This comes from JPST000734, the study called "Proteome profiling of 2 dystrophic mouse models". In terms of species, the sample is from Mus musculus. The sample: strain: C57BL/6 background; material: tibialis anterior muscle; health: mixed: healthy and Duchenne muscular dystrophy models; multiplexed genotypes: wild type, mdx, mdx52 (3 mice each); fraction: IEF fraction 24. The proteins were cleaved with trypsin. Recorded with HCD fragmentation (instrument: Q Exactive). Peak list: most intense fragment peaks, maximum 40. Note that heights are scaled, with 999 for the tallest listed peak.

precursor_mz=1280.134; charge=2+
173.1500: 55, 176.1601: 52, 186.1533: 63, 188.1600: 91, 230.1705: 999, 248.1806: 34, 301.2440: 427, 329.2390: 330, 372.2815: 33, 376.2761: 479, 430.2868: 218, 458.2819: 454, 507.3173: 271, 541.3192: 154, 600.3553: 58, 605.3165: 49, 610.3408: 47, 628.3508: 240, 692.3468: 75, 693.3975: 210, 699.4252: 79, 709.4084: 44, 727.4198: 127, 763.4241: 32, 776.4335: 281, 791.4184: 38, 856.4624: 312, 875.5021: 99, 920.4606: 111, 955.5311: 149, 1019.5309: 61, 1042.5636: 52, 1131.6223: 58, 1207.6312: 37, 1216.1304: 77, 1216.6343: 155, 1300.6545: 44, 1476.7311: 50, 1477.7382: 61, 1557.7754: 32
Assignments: 376.2761 y1 +K[TMT6plex] | 507.3173 y2 +M | 693.3975 y3 +W | 329.2390 b1 +[TMT6plex]-V | 458.2819 b2 +E | 605.3165 b3 +M[Oxidation] | 692.3468 b4 +S | 791.4184 b5 +V | 920.4606 b6 +E | 1019.5309 b7 +V | 776.4335 y4-CH4SO | 875.5021 y5-CH4SO | 1131.6223 y8-CH4SO | 1476.7311 y11-CH4SO | 541.3192 b3-CH4SO | 628.3508 b4-CH4SO | 727.4198 b5-CH4SO | 856.4624 b6-CH4SO | 955.5311 b7-CH4SO | 1042.5636 b8-CH4SO | 1300.6545 b10-CH4SO | 301.2440 a1 | 430.2868 a2 | 763.4241 a5 | 230.1705 tag ion | 1477.7382 y11-CH4SO M+1
Sequence: [TMT6plex]-VEM[Oxidation]SVEVSEEGAQVM[Oxidation]WMK[TMT6plex] (99%)
Formula: C104[13C]8H181N23[15N]2O36S3
Explained intensity: 86%
Bonds covered: 10 of 17